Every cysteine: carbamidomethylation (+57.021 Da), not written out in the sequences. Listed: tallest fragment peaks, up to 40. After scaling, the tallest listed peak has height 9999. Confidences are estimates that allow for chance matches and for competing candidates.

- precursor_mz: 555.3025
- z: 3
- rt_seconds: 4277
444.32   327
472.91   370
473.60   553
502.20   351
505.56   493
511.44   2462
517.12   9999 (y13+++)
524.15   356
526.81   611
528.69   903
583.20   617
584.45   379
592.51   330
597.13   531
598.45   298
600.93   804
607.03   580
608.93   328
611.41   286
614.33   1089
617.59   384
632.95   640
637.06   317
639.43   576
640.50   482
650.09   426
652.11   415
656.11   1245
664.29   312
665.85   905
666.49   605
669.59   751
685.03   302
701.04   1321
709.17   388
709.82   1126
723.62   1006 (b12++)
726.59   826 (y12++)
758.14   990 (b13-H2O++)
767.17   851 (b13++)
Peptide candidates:
- DPNTRKFSRVPFSL - 0.99
PTMs: none
Molecular formula: C75H118N22O21
Mass error: +0.9 ppm
Matched intensity: 38%
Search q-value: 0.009
Protein match: Probable 6-phosphofructo-2-kinase PB17E12.14c (SPAPB17E12.14c, Q8TFH0)
Location: 655-668
Organism: Schizosaccharomyces pombe
Precursor neutral mass: 1662.886 Da
Order not fixed by the main ion series: N3-F12

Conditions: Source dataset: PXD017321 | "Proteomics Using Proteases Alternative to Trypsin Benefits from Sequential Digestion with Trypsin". Sampled organism(s): Schizosaccharomyces pombe OY26. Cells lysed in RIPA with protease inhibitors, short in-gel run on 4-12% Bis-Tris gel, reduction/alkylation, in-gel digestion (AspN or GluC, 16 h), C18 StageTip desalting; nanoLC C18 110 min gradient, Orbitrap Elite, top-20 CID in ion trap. Protease for the digest: Asp-N. Fragment spectra were generated by CID and measured on LTQ Orbitrap Elite. Expect fragment mass errors of up to 0.5 m/z.